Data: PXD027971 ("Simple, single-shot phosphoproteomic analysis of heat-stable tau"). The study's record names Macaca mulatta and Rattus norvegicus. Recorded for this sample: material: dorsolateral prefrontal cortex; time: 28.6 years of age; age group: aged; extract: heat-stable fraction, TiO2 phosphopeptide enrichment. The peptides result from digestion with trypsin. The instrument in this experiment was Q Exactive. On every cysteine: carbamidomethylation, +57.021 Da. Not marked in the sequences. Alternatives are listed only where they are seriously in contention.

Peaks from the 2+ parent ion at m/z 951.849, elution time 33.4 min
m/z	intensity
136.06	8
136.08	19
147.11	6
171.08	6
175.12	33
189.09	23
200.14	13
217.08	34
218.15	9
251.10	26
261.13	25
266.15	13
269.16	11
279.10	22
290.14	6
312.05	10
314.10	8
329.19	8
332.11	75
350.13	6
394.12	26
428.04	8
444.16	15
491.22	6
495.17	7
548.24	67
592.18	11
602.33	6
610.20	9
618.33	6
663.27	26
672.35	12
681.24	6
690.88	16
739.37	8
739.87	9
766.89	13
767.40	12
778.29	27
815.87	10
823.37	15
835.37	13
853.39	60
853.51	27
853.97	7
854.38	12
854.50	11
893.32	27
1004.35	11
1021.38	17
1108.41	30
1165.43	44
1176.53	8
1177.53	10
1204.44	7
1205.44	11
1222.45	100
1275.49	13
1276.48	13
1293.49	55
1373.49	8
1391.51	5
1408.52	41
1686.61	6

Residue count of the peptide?
A total of 18 residues.

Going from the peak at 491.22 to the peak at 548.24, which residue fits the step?
Between the peaks lies a gap of 57.02, matching glycine (G), for which the residue mass is 57.02.

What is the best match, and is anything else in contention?
SEDYDAGGSQDDDGSNDR, 0.99

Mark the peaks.
- y12, 1222.45
- b3, 332.11
- y5, 548.24
- y13, 1293.49
- y11, 1165.43
- y14, 1408.52
- b2, 217.08
- y1, 175.12
- y10, 1108.41
- y7, 778.29
- y8, 893.32
- internal DY-28, 251.10
- y6, 663.27
- internal DYD, 394.12
- a2, 189.09
- internal DY, 279.10
- immonium Y, 136.08
- y9, 1021.38
- y13-18, 1275.49
- b5-18, 592.18
- y12-17, 1205.44
- y9-17, 1004.35
- b5, 610.20
- b3-18, 314.10
- y12-18, 1204.44
- b4, 495.17
- y16, 1686.61
- internal YDA, 350.13
- y2, 290.14
- b6, 681.24
- y4, 491.22
- y14-17, 1391.51